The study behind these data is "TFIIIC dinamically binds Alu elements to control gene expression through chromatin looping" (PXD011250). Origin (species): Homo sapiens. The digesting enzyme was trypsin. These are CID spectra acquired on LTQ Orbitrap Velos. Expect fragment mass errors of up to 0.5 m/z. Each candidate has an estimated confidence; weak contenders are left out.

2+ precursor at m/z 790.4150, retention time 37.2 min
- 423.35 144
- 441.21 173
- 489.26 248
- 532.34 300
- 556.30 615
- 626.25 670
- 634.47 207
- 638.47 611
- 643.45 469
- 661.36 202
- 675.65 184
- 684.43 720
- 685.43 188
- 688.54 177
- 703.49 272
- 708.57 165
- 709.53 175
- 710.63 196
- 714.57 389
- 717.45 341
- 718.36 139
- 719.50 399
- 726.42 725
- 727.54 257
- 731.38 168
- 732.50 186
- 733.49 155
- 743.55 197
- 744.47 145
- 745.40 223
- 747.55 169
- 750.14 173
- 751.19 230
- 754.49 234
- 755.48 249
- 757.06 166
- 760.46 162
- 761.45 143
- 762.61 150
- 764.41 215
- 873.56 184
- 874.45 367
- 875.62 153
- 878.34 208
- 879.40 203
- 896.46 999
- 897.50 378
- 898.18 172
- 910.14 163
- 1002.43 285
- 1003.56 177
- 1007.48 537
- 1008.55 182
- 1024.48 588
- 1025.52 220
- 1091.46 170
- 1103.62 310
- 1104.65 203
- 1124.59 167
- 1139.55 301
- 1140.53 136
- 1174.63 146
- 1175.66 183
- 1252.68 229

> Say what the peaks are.
b5-H2O+ 423.35 | b5+ 441.21 | b6+ 556.30 | y5+ 684.43 | y5+ isotope 685.43 | b13++ 717.45 | y12++ 719.50 | b8-NH3+ 764.41 | y7+ 896.46 | y7+ isotope 897.50 | y8+ 1024.48 | y8+ isotope 1025.52 | y9+ 1139.55 | y9+ isotope 1140.53 | y10+ 1252.68

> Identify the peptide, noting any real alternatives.
1. AAGKLDQPDRFSFK (firm)